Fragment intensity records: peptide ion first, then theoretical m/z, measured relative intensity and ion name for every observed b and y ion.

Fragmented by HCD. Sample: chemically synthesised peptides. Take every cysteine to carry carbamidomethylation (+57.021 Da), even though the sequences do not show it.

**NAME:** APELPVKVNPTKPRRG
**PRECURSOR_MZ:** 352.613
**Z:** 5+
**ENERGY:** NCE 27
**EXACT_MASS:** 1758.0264
Product m/z	Abund	annotation
169.097	77	b2
232.140	11	y2
243.151	60	y4^2
271.168	181	y7^3
298.140	93	b3
307.198	137	y5^2
342.205	23	y9^3
357.722	222	y6^2
384.904	228	y10^3
406.248	544	y7^2
411.224	37	b4
417.926	105	y11^3
450.277	1000	y12^3
463.270	582	y8^2
485.294	21	y4
487.972	189	y13^3
512.804	798	y9^2
530.986	96	y14^3
576.852	683	y10^2
607.345	11	b6
626.386	279	y11^2
674.912	265	y12^2
811.490	16	y7

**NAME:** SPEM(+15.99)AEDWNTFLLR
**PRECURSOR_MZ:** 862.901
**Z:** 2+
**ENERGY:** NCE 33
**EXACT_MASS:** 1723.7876
Product m/z	Abund	annotation
175.119	421	y1
185.092	511	b2
288.203	274	y2
314.135	644	b3
401.287	247	y3
461.170	332	b4
532.207	158	b5
548.355	248	y4
649.403	294	y5
661.250	91	b6
763.446	504	y6
776.277	120	b7
819.385	205	y13^2
949.525	853	y7
1064.552	864	y8
1076.399	25	b9
1193.595	796	y9
1264.632	1000	y10
1411.667	257	y11
1540.710	124	y12

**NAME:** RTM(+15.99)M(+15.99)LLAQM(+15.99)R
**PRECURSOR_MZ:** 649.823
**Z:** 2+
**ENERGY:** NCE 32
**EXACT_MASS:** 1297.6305
Product m/z	Abund	annotation
175.119	1000	y1
258.156	165	b2
389.701	125	b6^2
425.220	140	b7^2
665.311	175	b5
778.395	341	b6
977.491	252	b8
1124.526	147	b9